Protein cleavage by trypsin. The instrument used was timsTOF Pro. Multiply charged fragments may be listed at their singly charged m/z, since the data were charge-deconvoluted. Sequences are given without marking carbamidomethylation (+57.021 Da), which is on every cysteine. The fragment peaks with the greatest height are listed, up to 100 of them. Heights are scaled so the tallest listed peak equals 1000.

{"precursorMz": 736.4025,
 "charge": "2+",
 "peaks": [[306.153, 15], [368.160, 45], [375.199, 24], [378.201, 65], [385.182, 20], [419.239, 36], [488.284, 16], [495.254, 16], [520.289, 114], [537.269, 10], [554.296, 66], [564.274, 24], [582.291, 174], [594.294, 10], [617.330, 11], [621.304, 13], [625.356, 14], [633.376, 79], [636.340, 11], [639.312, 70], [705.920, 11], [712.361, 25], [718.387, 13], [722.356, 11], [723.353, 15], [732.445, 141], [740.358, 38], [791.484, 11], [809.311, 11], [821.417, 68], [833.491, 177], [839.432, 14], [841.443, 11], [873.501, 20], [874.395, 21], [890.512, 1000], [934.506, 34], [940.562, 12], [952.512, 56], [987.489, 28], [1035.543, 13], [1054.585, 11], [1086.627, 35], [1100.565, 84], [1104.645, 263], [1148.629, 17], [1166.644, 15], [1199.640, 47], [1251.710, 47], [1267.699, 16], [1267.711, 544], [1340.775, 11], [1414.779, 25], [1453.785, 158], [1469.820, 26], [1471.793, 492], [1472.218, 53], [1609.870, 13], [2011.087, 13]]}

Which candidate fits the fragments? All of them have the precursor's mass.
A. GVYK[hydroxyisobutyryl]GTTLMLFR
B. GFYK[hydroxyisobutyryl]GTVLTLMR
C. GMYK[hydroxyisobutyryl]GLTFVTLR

Result: B, GFYK[hydroxyisobutyryl]GTVLTLMR. Ion matches (b and y): 1 for A, 16 for B and 1 for C.

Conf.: 90%
Interpreted peaks: 368.16 = b3+; 378.20 = int(YK[hydroxyisobutyryl]); 419.24 = y3+; 520.29 = y4+; 554.30 = a4+; 564.27 = b4-H2O+; 582.29 = b4+; 621.30 = b5-H2O+; 625.36 = y10-H2O++; 633.38 = y5+; 639.31 = b5+; 712.36 = a6+; 722.36 = b6-H2O+; 732.45 = y6+; 740.36 = b6+; 821.42 = b7-H2O+; 833.49 = y7+; 839.43 = b7+; 890.51 = y8+; 934.51 = b8-H2O+; 952.51 = b8+; 1035.54 = b9-H2O+; 1086.63 = y9-H2O+; 1104.65 = y9+; 1148.63 = b10-H2O+; 1166.64 = b10+; 1267.71 = y10+; 1414.78 = y11+; 1471.79 = precursor+